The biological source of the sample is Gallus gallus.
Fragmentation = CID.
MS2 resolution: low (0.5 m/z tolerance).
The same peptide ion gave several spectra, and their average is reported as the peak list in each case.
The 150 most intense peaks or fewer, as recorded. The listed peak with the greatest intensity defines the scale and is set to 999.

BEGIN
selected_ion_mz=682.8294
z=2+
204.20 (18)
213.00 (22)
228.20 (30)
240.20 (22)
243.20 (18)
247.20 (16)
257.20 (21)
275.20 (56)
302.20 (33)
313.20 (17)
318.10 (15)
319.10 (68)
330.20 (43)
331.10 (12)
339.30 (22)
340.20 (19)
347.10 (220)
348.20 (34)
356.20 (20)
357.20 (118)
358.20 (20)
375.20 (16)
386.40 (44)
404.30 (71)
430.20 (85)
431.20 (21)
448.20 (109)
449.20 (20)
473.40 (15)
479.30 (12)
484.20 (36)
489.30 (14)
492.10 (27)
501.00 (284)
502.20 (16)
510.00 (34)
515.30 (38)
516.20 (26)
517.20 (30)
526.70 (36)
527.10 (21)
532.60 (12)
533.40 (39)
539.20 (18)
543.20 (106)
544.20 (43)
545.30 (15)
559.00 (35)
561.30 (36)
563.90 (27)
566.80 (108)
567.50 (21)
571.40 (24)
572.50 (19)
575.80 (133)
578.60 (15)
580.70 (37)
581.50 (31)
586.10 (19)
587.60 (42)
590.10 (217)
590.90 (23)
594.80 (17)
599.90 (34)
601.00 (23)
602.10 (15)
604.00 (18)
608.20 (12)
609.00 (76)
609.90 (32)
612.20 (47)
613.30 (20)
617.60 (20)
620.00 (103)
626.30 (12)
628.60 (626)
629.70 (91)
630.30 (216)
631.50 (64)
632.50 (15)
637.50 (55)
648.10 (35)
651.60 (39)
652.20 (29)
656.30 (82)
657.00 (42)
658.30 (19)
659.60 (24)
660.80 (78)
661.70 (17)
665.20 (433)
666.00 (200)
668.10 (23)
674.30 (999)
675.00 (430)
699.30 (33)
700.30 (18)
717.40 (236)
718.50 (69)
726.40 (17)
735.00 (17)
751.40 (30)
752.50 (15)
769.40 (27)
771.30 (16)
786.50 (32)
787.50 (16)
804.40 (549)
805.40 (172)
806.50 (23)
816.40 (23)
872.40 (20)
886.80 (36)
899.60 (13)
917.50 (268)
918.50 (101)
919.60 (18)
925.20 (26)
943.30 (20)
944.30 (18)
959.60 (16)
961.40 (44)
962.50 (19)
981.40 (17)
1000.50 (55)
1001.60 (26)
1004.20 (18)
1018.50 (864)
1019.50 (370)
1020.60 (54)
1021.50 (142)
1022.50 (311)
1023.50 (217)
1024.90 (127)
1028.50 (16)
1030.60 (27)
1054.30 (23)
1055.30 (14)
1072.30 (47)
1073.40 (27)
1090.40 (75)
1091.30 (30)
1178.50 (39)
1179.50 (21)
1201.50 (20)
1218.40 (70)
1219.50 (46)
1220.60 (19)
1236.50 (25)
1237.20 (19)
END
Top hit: WC(cam)TISSPEEKK, 0.99
Modifications: carbamidomethylation on C2
Elemental formula: C59H93N15O20S
Calculated mass: 1363.6442 Da
Intensity explained: 49%
Backbone bonds with an ion: 8 of 10
Source protein: Ovotransferrin (P02789)
Taxon: Gallus gallus
Stretches of unproven order: P7-E8
Annotated peaks:
y2-18	257.20
y2	275.20
a2	319.10
b2	347.10
y3	404.30
b3-18	430.20
b3-18 iso1	431.20
b3	448.20
b3 iso1	449.20
y9-18^2+	501.00
y4-18	515.30
b4-18	543.20
b4-18 iso1	544.20
b4	561.30
y10^2+	590.10
y5	630.30
parent-18^2+	674.30
y6	717.40
y6 iso1	718.50
y7	804.40
y7 iso1	805.40
y8	917.50
y8 iso1	918.50
b8-18	943.30
b8	961.40
b8 iso1	962.50
y9-18	1000.50
y9	1018.50
y9 iso1	1019.50
b9	1090.40
b9 iso1	1091.30
y10	1178.50
y10 iso1	1179.50
b10-17	1201.50